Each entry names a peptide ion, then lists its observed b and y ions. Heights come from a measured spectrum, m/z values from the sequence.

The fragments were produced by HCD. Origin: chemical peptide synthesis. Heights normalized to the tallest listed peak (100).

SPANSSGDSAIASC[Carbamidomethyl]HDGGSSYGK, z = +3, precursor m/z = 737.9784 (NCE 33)
147.113(24) y1
185.092(100) b2
204.134(61) y2
256.129(73) b3
367.198(29) y3
370.172(37) b4
454.199(20) y9²⁺
457.204(15) b5
534.214(6) y10²⁺
577.730(20) y11²⁺
598.283(6) y6
613.249(26) y12²⁺
655.305(46) y7
669.791(20) y13²⁺
705.309(13) y14²⁺
716.285(13) b8
748.825(24) y15²⁺
770.332(38) y8
779.315(8) b16²⁺
803.317(9) b9
834.850(18) y17²⁺
874.354(16) b10
878.366(36) y18²⁺
907.390(41) y9
921.882(46) y19²⁺
923.369(7) b20²⁺
978.903(31) y20²⁺
1014.422(29) y21²⁺
1067.421(26) y10
1154.453(51) y11
1225.490(89) y12
1338.574(26) y13

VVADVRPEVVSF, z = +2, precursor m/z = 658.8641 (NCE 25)
166.086(29) y1
199.144(49) b2
253.118(100) y2
270.181(6) b3
352.187(8) y3
385.208(6) b4
417.229(1) y7²⁺
433.740(3) b8²⁺
451.255(1) y4
483.274(15) b9²⁺
484.277(2) b5
532.809(8) b10²⁺
559.796(1) y10²⁺
576.325(8) b11²⁺
609.330(1) y11²⁺
640.378(6) b6
677.350(3) y6
833.452(4) y7
866.473(9) b8
932.520(7) y8
965.541(24) b9
1047.547(5) y9
1064.610(41) b10
1118.584(29) y10
1151.642(7) b11
1217.652(2) y11

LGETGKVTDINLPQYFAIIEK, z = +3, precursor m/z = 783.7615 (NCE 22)
147.113(4) y1
171.113(4) b2
300.155(3) b3
389.239(5) y3
451.235(3) b9²⁺
507.777(5) b10²⁺
554.805(97) y9²⁺
564.798(58) b11²⁺
573.361(3) y5
611.348(17) y10²⁺
621.340(42) b12²⁺
720.429(9) y6
815.428(5) b15²⁺
883.492(9) y7
888.962(5) b16²⁺
901.463(12) b9
924.481(5) b17²⁺
1011.551(5) y8
1014.547(11) b10
1025.565(5) y18²⁺
1108.604(100) y9
1128.589(27) b11
1221.688(5) y10
1241.674(31) b12

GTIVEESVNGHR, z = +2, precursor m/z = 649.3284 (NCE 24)
159.076(4) b2
175.119(12) y1
272.160(43) b3
312.178(6) y2
369.199(16) y3
371.229(30) b4
399.696(2) y7²⁺
464.218(14) y8²⁺
483.242(29) y4
500.271(13) b5
513.752(67) y9²⁺
562.273(1) b11²⁺
570.294(46) y10²⁺
582.311(17) y5
620.818(6) y11²⁺
629.314(8) b6
669.343(51) y6
716.346(4) b7
798.385(56) y7
815.415(2) b8
927.428(100) y8
929.457(1) b9
986.479(1) b10
1026.496(45) y9
1123.538(6) b11
1139.580(4) y10

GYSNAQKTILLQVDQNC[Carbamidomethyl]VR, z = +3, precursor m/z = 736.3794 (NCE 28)
175.119(15) y1
221.092(8) b2
274.187(6) y2
308.124(4) b3
338.663(1) y5²⁺
396.177(4) y6²⁺
425.706(2) b8²⁺
434.218(9) y3
445.711(8) y7²⁺
482.248(8) b9²⁺
493.204(6) b5
509.740(6) y8²⁺
538.790(14) b10²⁺
548.261(21) y4
566.282(4) y9²⁺
595.332(9) b11²⁺
621.263(5) b6
676.320(25) y5
708.896(9) b13²⁺
749.358(5) b7
791.346(100) y6
793.938(4) y13²⁺
850.405(12) b8
857.967(4) y14²⁺
890.415(79) y7
893.486(4) y15²⁺
950.507(5) y16²⁺
963.489(26) b9
994.023(8) y17²⁺
1018.473(49) y8
1076.573(37) b10
1131.557(17) y9
1189.658(12) b11
1244.642(8) y10
1317.716(4) b12

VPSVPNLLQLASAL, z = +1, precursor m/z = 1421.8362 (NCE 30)
284.160(94) b3
383.229(43) b4
602.351(31) y6
707.409(100) b7
820.493(87) b8
948.551(81) b9
1039.615(90) y10
1061.635(58) b10
1132.672(50) b11

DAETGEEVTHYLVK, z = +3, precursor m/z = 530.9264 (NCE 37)
147.113(51) y1
187.071(100) b2
246.181(23) y2
316.114(27) b3
330.197(4) y5²⁺
359.265(13) y3
380.721(6) y6²⁺
417.162(11) b4
430.255(6) y7²⁺
494.777(7) y8²⁺
522.329(24) y4
559.298(3) y9²⁺
587.809(17) y10²⁺
638.333(10) y11²⁺
659.388(19) y5
702.854(2) y12²⁺
760.435(42) y6
859.504(21) y7
988.546(18) y8
1117.589(5) y9
1174.610(9) y10

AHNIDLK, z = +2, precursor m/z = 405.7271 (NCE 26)
147.113(100) y1
209.103(53) b2
260.197(66) y2
323.146(11) b3
370.208(27) y6²⁺
551.257(69) b5
602.351(30) y5
664.341(8) b6

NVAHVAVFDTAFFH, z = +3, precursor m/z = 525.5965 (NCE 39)
156.077(100) y1
214.119(7) b2
261.145(2) b5²⁺
296.664(2) b6²⁺
303.145(41) y2
422.215(28) b4
450.214(16) y3
521.283(23) b5
592.320(37) b6
622.298(8) y5
691.389(13) b7
737.325(6) y6
838.457(1) b8
884.394(2) y7
953.484(1) b9
983.462(1) y8
1054.499(1) y9

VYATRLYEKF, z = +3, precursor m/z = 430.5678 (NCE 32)
166.086(83) y1
263.139(25) b2
294.181(75) y2
423.224(9) y3
478.764(13) y7²⁺
514.282(100) y8²⁺
586.287(6) y4
595.814(62) y9²⁺
956.520(26) y7
1027.557(28) y8

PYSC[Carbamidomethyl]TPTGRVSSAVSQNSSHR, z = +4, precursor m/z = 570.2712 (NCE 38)
175.119(74) y1
261.123(45) b2
312.178(20) y2
348.155(25) b3
399.210(31) y3
408.191(8) y7²⁺
486.242(62) y4
508.186(5) b4
560.266(7) b10²⁺
600.285(100) y5
603.782(8) b11²⁺
647.298(13) b12²⁺
682.817(18) b13²⁺
728.343(34) y6
786.896(7) y15²⁺
815.375(65) y7
835.422(75) y16²⁺
885.946(20) y17²⁺
914.444(10) y8
965.961(10) y18²⁺
1009.477(13) y19²⁺
1364.626(6) b13

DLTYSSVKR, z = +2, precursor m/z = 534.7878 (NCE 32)
175.119(25) y1
229.118(54) b2
245.161(1) y4²⁺
288.677(6) y5²⁺
303.214(5) y2
330.166(25) b3
370.208(19) y6²⁺
402.282(6) y3
420.732(49) y7²⁺
477.274(8) y8²⁺
489.314(28) y4
493.229(1) b4
576.346(100) y5
580.261(1) b5
739.410(77) y6
840.457(78) y7

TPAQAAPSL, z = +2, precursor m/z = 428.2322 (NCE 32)
132.102(100) y1
199.108(20) b2
219.134(35) y2
270.145(16) b3
316.187(58) y3
398.203(53) b4
469.241(99) b5
540.278(96) b6
724.362(9) b8